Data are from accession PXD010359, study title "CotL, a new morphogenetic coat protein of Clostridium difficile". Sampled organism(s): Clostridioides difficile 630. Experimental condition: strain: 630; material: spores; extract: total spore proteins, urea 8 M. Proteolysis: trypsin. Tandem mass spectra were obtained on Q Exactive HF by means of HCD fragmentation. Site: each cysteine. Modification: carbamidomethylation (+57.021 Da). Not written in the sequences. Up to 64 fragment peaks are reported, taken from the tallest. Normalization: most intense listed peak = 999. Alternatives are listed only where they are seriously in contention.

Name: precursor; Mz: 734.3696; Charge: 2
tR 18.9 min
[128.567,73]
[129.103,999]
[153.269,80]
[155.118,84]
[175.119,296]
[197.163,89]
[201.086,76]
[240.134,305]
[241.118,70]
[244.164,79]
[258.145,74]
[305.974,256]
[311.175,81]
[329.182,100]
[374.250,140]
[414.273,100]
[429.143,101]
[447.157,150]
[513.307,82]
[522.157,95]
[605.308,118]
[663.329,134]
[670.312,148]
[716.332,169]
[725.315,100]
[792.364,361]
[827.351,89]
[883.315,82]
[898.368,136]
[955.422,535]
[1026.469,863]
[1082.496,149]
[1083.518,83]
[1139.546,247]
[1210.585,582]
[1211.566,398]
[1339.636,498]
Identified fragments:
y(3): 374.250
y(5): 663.329
y(6): 792.364
y(7): 955.422
y(8): 1026.469
y(9): 1139.546
y(10): 1210.585
y(11): 1339.636
y(11)^2: 670.312
b(2): 258.145
b(3): 329.182
b(5): 513.307
y(1)-18: 129.103
b(2)-18: 240.134
b(2)-17: 241.118
b(3)-18: 311.175
EA internal: 201.086
Candidate sequences: {"KEALAYECEARK": "99%"}
PTMs: only the fixed ones; Mass error: +4.0 ppm; Explained intensity: 66%; Protein match: Uncharacterized protein (CD630_15810, Q186D6); Species: Clostridioides difficile; Observed mass: 1466.725 Da